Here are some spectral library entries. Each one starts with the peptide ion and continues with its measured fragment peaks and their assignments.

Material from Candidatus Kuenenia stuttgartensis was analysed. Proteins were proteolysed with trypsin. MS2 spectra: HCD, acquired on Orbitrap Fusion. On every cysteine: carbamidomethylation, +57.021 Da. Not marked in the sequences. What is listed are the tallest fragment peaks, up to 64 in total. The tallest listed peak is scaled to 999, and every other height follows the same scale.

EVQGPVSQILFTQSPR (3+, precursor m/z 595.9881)
120.082 147 F immonium
144.049 29
146.064 50
155.082 28 int(GP)
160.044 45
169.135 59
175.120 30 y1
176.021 40
178.054 259
183.114 93
198.089 37 int(SQ-H2O)
201.125 125 a2
210.027 87
211.109 52 b2-H2O
212.042 25
216.099 71 int(SQ)
226.156 26
229.120 32 b2
233.166 42
247.146 25
254.151 31 int(GPV)
255.147 61 y2-NH3
260.042 43
272.173 61 y2
279.136 110
284.162 29 int(PVS)
316.167 30
329.184 29 a3
337.189 65
339.168 108 b3-H2O
354.215 30
357.179 37 b3
359.190 27 y6-H2O++
359.206 120 y3
365.184 34
382.211 37 int(VQGP)
396.190 70 b4-H2O
412.221 41 int(PVSQ)
414.201 30 b4
451.232 31
469.242 45
487.265 190 y4
493.243 25 b5-H2O
564.317 69
579.292 27
582.328 45 a6
588.314 482 y5
592.312 98 b6-H2O
610.323 86 b6
679.345 43 b7-H2O
693.360 31
710.387 25
717.372 76 y6-H2O
735.383 999 y6
770.421 29 y14-H2O++
807.404 70 b8-H2O
825.415 161 b8
830.457 59 y7-H2O
848.467 615 y7
920.489 50 b9-H2O
938.500 102 b9
961.552 173 y8
1089.612 32 y9
1176.643 68 y10
Match probability: 99%